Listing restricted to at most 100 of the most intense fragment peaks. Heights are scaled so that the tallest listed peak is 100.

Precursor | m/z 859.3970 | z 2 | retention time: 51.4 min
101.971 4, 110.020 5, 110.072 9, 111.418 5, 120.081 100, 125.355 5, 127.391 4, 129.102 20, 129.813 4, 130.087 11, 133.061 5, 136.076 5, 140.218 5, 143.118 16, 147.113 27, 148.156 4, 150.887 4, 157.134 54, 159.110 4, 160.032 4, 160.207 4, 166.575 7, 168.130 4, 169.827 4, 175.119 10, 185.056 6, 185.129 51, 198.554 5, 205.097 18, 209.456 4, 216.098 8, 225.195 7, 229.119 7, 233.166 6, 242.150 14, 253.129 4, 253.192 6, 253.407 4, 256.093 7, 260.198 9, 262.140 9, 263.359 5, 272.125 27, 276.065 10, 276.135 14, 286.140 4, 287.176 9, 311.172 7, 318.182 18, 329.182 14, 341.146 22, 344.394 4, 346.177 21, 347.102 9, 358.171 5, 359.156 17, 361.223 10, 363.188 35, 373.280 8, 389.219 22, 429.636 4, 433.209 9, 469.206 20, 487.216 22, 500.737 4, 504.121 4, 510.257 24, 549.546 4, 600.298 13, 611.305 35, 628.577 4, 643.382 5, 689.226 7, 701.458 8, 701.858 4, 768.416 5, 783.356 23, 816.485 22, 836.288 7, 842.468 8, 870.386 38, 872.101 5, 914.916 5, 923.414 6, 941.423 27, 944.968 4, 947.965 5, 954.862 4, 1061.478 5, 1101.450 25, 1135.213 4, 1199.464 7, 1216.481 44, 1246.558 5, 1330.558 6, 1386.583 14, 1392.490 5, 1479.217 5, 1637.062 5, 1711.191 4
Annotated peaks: 147.113 y1 +K, 262.140 y2 +D, 363.188 y3 +T, 510.257 y4 +F, 611.305 y5 +T, 783.356 y7 +GD, 870.386 y8 +S, 941.423 y9 +A, 1101.450 y10 +C[Carbamidomethyl], 1216.481 y11 +D, 1386.583 y13 +GI, 185.129 b2 +AL, 389.219 b4 +FG, 129.102 y1-H2O, 130.087 y1-NH3, 923.414 y9-H2O, 1199.464 y11-NH3, 157.134 a2, 361.223 a4, 205.097 int(FG), 216.098 int(ASG), 229.119 int(ID), 276.065 int(DC[Carbamidomethyl]), 286.140 int(GID), 318.182 int(LFG), 347.102 int(DC[Carbamidomethyl]A), 433.209 int(FGID), 120.081 F immonium
Ranking:
- ALFGIDC[Carbamidomethyl]ASGDTFTDK 99%
Formula: C74H112N18O27S | Calculated monoisotopic mass: 1716.7665 Da | Precursor error: +7.5 ppm | Backbone bonds with an ion: 13 of 15 | Residues the ladder does not order: A1-L2, G10-D11

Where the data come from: The sample analysed here came from Homo sapiens. Recorded for this sample: clinical group: histologically normal; time: adult; material: kidney; extract: basic reversed-phase peptide fractionation; method: basic reversed-phase fractionation, LTQ Orbitrap Velos; fraction: 21. Fragmentation was done with HCD.